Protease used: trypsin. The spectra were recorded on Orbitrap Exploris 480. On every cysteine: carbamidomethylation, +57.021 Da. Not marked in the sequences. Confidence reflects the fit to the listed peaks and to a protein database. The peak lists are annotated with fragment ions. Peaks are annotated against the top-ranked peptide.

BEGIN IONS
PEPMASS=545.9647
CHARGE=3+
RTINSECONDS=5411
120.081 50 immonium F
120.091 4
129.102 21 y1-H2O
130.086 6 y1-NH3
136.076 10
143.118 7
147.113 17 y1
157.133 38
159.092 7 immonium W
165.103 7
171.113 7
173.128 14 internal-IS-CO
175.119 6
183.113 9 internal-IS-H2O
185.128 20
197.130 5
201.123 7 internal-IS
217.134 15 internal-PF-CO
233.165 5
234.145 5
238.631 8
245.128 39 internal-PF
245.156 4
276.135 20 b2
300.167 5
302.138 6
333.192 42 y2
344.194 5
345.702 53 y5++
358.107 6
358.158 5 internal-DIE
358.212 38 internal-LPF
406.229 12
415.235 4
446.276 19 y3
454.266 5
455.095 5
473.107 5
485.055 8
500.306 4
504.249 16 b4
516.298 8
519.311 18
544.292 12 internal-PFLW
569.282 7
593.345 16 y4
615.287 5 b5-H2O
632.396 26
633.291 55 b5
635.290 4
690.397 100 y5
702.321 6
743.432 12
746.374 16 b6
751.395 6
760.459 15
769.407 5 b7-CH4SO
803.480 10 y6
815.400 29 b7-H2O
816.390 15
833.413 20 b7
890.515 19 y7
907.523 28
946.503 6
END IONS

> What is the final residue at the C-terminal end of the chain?
K, that is, lysine.

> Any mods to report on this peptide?
Yes (oxidation on M2).

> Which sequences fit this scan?
KM(ox)DIEISLPFLWK [near certain]

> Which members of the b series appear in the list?
b2, b4, b5, b6 and b7.

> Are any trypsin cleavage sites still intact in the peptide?
1 in total, after K1.